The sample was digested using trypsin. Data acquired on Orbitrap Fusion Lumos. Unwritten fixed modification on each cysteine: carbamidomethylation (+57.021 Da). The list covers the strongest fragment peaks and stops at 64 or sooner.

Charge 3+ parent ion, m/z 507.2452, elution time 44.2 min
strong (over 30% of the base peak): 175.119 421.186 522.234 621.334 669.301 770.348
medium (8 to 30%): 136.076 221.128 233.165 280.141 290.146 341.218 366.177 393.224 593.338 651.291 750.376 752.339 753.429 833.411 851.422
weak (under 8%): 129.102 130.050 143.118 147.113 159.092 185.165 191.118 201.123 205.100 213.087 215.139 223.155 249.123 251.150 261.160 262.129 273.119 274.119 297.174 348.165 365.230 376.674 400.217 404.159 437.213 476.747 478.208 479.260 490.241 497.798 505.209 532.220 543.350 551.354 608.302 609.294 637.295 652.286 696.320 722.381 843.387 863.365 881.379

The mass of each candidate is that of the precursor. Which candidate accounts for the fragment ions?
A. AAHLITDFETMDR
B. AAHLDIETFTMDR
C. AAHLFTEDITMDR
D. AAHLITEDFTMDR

Pick B, AAHLDIETFTMDR.

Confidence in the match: 0.99
Fragment annotation:
522.234	y4
669.301	y5
175.119	y1
421.186	y3
621.334	b6
770.348	y6
280.141	b3
750.376	b7
221.128	int(TF-CO)
833.411	b8-H2O
290.146	y2
393.224	b4
366.177	int(HLD)
752.339	y6-H2O
651.291	y5-H2O
851.422	b8
593.338	a6
273.119	y2-NH3
881.379	y7-H2O
249.123	int(TF)
251.150	int(HL)
490.241	b5-H2O
437.213	int(AHLD)
262.129	b3-H2O
479.260	int(HLDI)
505.209	y4-NH3
404.159	y3-NH3
722.381	a7
223.155	int(HL-CO)
376.674	y6-H2O++
365.230	a4